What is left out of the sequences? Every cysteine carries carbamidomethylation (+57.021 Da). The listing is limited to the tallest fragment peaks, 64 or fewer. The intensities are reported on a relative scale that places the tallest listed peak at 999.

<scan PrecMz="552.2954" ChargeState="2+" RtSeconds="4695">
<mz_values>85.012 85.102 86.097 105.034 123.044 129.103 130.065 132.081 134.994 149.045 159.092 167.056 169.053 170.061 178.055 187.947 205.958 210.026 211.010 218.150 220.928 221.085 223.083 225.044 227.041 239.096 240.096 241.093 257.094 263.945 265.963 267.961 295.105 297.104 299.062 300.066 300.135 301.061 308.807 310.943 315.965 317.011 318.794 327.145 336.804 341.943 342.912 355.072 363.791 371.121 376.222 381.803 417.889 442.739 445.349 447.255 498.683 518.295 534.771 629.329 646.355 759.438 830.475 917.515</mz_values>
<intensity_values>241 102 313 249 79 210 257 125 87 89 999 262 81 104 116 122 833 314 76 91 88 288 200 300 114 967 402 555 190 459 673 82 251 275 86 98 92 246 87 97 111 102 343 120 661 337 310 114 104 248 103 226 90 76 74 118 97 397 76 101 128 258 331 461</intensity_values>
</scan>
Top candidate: WSALQAASAAK (confidence 0.99)
Elemental formula: C49H78N14O15
Theoretical neutral mass: 1102.5771 Da
Neutral mass: 1102.576 Da
Order not fixed by the main ion series: S8-A9, A10-K11
Annotation: 159.092 = imm W, 917.515 = y10, 518.295 = y6, 830.475 = y9, 86.097 = imm L/I, 759.438 = y8, 129.103 = y1-18, 646.355 = y7, 327.145 = b3-18, 447.255 = y5, 376.222 = y4, 629.329 = y7-17, 218.150 = y2

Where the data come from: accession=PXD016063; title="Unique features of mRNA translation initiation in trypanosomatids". Species listed for the study: Leishmania tarentolae and Trypanosoma cruzi strain CL Brener. Proteins precipitated with ammonium acetate in methanol, trypsin digested, analysed by nanoLC-MS/MS on a Q Exactive Plus with EASY-nLC 1000. Digestion was done with trypsin.